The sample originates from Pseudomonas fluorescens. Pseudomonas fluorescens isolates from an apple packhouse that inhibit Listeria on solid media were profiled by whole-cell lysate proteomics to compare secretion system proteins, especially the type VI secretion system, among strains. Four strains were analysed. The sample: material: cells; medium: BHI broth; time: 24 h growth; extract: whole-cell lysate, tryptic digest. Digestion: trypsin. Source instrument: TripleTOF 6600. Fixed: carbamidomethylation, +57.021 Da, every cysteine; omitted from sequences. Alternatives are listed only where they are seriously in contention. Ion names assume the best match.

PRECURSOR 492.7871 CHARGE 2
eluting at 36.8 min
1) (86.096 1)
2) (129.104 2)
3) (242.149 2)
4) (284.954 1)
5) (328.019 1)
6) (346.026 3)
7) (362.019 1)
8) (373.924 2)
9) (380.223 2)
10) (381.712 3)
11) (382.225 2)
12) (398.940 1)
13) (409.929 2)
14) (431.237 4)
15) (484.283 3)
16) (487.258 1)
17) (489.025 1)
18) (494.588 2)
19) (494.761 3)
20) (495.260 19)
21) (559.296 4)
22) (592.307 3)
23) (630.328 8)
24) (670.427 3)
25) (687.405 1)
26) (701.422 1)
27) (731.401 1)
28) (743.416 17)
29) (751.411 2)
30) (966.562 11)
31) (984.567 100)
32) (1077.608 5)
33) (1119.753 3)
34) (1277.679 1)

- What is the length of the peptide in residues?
  9 amino acid residues.

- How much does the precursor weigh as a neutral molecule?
  Neutral mass = 2 × (m/z − 1.00728) = 983.560 Da.

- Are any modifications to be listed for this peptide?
  Negative.

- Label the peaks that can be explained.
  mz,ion
431.237,y4+
559.296,y5+ +Q
630.328,y6+ +A
743.416,y7+ +L
242.149,b2+ +QL
86.096,immonium L/I

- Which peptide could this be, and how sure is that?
  QLLAQAGQR
Conf.: very likely

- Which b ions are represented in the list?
  b2.